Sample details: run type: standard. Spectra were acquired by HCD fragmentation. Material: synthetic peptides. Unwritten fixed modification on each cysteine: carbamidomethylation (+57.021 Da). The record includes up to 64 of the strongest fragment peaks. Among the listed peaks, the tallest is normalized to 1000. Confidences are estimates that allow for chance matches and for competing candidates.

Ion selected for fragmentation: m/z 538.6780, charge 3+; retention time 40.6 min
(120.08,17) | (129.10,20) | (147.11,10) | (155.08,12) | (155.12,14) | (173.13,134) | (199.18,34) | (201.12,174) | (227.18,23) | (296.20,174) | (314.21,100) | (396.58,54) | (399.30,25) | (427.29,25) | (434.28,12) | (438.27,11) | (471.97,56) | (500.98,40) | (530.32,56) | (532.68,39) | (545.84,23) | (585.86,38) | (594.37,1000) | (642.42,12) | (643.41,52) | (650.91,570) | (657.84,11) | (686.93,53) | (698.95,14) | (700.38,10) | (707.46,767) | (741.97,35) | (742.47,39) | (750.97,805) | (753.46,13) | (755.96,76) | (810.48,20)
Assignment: LSILPPLRPRLPGGK
Reliability: 90%
Chemical formula: C75H132N22O17 | Backbone bonds with an ion: 6 of 14 | Neutral mass: 1613.012 Da
Identified fragments: 147.11 y1, 545.84 y10++, 594.37 y11++, 650.91 y12++, 434.28 y12+++, 707.46 y13++, 471.97 y13+++, 750.97 y14++, 500.98 y14+++, 201.12 b2, 314.21 b3, 427.29 b4, 129.10 y1-H2O, 585.86 y11-NH3++, 698.95 y13-NH3++, 741.97 y14-H2O++, 296.20 b3-H2O, 173.13 a2, 399.30 a4, 532.68 precursor-H2O+++, 155.08 int. PG, 199.18 int. IL-CO, 227.18 int. IL, 742.47 y14-H2O++ isotope